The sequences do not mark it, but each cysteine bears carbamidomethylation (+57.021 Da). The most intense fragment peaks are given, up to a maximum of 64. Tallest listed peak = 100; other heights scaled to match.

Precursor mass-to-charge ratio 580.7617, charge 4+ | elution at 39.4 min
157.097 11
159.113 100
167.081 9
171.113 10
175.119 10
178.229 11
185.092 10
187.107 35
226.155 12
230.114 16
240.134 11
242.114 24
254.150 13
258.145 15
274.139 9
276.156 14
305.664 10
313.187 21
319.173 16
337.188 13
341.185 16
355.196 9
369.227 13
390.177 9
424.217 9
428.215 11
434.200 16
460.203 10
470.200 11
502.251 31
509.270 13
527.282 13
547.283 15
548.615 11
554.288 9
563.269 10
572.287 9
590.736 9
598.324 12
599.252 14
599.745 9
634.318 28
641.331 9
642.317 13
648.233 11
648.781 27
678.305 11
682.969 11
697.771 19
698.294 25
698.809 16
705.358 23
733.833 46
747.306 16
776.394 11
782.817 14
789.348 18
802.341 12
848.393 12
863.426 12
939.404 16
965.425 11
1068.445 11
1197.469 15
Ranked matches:
* SVSPGVTQAVVEEHCAS(ph)PEEK (firm, 99%)
Mods: phosphorylation on S17; Calculated mass: 2319.0090 Da; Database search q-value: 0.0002; Taxon: Mus musculus; Precursor neutral mass: 2319.018 Da; Order taken from the database: S1-V2, P4-G5, T7-Q8, E12-S17, P18-E19, E20-K21
Peak labels:
a2	159.11
y13-H3PO4++	733.83
b2	187.11
y4	502.25
y11-H3PO4++	648.78
SPG internal	242.11
y11++	697.77
TQ internal	230.11
VSPG internal	341.19
y8-H3PO4	939.40
y12++	747.31
y2-H2O	258.15
y10-H3PO4	1197.47
y2	276.16
y13++	782.82
y10-H3PO4++	599.25
b6	527.28
PGV internal	254.15
b6-H2O	509.27
y6-H3PO4	642.32
y7-H3PO4	802.34
y15-H3PO4++	848.39
y10++	648.23
y9-H3PO4	1068.45
b5	428.22
GV internal	157.10
y18+++	682.97
y8-H3PO4++	470.20
SP internal	185.09
AV internal	171.11
b3	274.14
SP-H2O internal	167.08
PGVT internal	355.20

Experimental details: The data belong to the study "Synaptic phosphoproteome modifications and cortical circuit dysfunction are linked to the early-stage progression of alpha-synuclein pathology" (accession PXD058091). Sample: Mus musculus. Conditions of this sample: strain: C57; material: sensorimotor cortex homogenate; treatment: monomeric alpha-synuclein (control); time: 3 months post-injection; extract: phosphopeptide enrichment (PolyMAC). Digestion: trypsin. Tandem mass spectra were obtained on Orbitrap Fusion Lumos by means of HCD fragmentation.